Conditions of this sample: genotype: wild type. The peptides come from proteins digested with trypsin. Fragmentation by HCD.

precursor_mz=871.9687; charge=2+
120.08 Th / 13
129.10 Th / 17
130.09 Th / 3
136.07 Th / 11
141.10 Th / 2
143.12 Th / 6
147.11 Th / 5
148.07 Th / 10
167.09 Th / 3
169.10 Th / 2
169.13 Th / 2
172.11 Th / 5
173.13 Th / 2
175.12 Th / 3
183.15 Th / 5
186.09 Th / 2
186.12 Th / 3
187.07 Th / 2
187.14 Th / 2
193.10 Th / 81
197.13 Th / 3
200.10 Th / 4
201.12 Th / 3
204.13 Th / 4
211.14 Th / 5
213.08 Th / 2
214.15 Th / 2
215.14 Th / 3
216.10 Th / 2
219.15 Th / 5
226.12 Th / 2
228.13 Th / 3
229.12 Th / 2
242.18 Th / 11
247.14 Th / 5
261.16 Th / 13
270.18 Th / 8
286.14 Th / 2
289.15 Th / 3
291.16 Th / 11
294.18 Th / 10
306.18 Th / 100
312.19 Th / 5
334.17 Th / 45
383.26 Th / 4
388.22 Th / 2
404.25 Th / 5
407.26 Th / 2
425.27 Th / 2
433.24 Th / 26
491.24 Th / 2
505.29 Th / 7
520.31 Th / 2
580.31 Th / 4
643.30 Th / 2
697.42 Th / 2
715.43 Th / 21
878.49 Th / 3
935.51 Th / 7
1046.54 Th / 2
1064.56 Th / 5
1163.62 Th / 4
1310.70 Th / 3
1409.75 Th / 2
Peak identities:
120.08 imm F
129.10 y1-H2O+
130.09 y1-NH3+
136.07 imm Y
147.11 y1+
173.13 int. IS-CO
183.15 int. PL-CO
186.12 y2-H2O+
187.07 int. EG
187.14 int. LT-CO
193.10 a1+
197.13 int. LT-H2O
201.12 int. IS
204.13 y2+
211.14 int. PL
215.14 int. LT
219.15 int. VF-CO
229.12 int. VE
247.14 int. VF
286.14 int. VEG
291.16 y3+
294.18 int. PLT-H2O
306.18 a2+
312.19 int. PLT
334.17 b2+
404.25 y4+
425.27 int. PLTI
433.24 b3+
505.29 y5+
580.31 b4+
697.42 y7-H2O+
715.43 y7+
878.49 y8+
935.51 y9+
1046.54 y10-H2O+
1064.56 y10+
1163.62 y11+
1310.70 y12+
1409.75 y13+
Best match: [+57.0215]-YIVFVEGYPLTISGK (confidence 0.75); else something unlisted (confidence 0.25)
Measured neutral mass: 1741.923 Da